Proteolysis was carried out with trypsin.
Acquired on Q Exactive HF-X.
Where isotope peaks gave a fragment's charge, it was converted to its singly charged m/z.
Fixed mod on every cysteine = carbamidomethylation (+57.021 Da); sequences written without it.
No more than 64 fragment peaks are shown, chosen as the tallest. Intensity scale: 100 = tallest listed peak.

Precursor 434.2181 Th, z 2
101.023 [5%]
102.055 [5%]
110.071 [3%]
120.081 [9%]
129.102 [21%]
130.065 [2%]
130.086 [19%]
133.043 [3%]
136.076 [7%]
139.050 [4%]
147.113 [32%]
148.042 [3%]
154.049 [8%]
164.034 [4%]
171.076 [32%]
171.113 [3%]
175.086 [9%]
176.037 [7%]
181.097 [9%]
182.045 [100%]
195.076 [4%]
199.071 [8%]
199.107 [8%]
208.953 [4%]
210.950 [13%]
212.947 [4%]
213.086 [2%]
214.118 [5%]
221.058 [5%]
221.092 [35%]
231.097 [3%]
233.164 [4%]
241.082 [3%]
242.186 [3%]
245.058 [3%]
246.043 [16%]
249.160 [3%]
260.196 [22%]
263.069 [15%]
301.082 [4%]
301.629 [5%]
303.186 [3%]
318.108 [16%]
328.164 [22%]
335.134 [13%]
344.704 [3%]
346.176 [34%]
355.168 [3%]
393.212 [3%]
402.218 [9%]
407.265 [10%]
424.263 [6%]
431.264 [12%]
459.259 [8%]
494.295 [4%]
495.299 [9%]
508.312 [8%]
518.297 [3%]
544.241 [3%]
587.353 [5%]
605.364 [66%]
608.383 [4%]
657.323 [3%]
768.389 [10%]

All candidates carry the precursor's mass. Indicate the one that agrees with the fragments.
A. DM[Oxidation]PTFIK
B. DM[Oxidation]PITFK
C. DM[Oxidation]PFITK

Choose A, DM[Oxidation]PTFIK. Per candidate, the matched b and y ions number 7 for A, 5 for B and 5 for C.

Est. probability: 99%
Ions assigned: 147.113 is y(1) +K, 260.196 is y(2) +I, 407.265 is y(3) +F, 508.312 is y(4) +T, 605.364 is y(5) +P, 303.186 is y(5)++, 263.069 is b(2) +DM[Oxidation], 129.102 is y(1)-H2O, 130.086 is y(1)-NH3, 242.186 is y(2)-H2O, 587.353 is y(5)-H2O, 199.071 is b(2)-CH4SO, 245.058 is b(2)-H2O, 544.241 is b(5)-CH4SO, 657.323 is b(6)-CH4SO, 402.218 is prec-CH4SO++, 328.164 is PTF-H2O internal, 346.176 is PTF internal, 459.259 is PTFI internal, 120.081 is F immonium